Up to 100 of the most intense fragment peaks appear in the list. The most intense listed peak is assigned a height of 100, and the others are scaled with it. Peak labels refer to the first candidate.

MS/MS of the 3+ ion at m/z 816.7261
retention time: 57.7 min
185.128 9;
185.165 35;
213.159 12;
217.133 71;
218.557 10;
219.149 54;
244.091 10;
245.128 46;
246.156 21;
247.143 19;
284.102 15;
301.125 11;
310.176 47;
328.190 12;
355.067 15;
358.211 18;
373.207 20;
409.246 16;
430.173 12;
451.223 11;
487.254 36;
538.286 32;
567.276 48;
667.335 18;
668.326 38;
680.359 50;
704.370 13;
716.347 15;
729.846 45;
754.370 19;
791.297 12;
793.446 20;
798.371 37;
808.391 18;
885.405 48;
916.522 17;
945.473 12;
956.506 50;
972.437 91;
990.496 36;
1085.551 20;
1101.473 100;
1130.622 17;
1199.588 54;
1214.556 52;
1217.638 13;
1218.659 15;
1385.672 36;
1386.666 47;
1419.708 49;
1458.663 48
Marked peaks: 185.13 -> b2 | 217.13 -> internal PF-CO | 244.09 -> internal EN | 245.13 -> internal PF | 310.18 -> y2 | 358.21 -> internal PFL | 409.25 -> y3 | 487.25 -> internal PFLE | 538.29 -> y4 | 667.34 -> y5 | 668.33 -> b7-NH3 | 729.85 -> y12²⁺ | 754.37 -> b8-H2O | 798.37 -> y6 | 885.41 -> y7 | 972.44 -> y8 | 990.50 -> b10 | 1101.47 -> y9 | 1214.56 -> y10 | 1458.66 -> y12
Interpretation: IAENTGVSFAPFLESSMEEVYK, 0.99
Formula: C110H166N24O37S
Precursor error: -0.1 ppm
Matched intensity: 52%
Bonds covered: 11 of 21
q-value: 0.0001
Another precursor seems to contribute: FVWNEYLLSDFAK (2+), giving 247.14 -> b2 | 567.28 -> y5 | 680.36 -> y6 | 793.45 -> y7 | 956.51 -> y8 | 1085.55 -> y9 | 1199.59 -> y10 | 1385.67 -> y11

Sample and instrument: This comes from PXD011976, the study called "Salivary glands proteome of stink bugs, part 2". Sample: Nezara viridula. Sample conditions: material: salivary glands; sex and stage: mature female; extract: soluble protein extract, trypsin digest. Proteins were proteolysed with trypsin. Acquired on Q Exactive Plus.